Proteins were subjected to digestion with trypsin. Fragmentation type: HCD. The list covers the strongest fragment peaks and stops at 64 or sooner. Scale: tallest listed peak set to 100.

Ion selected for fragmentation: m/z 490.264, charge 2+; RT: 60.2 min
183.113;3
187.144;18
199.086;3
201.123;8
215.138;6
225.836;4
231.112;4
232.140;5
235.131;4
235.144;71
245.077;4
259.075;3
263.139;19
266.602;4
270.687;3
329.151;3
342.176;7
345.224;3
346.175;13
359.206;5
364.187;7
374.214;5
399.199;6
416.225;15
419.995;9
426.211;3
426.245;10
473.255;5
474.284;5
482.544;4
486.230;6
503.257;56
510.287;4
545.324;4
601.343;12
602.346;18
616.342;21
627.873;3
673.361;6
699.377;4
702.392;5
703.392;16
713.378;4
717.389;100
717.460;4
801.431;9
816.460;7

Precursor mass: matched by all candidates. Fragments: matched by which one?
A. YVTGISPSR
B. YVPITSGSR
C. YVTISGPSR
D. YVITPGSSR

C, which is YVTISGPSR. Count of matched b and y ions: 6 for A, 3 for B, 8 for C and 4 for D.

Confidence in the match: secure
Interpreted peaks: 183.113 internal VT-H2O, 187.144 internal TI-CO, 201.123 internal VT, 215.138 internal TI, 235.144 a2, 263.139 b2, 342.176 y3-NH3, 346.175 b3-H2O, 359.206 y3, 364.187 b3, 399.199 y4-NH3, 416.225 y4, 486.230 y5-NH3, 503.257 y5, 616.342 y6, 699.377 y7-H2O, 717.389 y7, 816.460 y8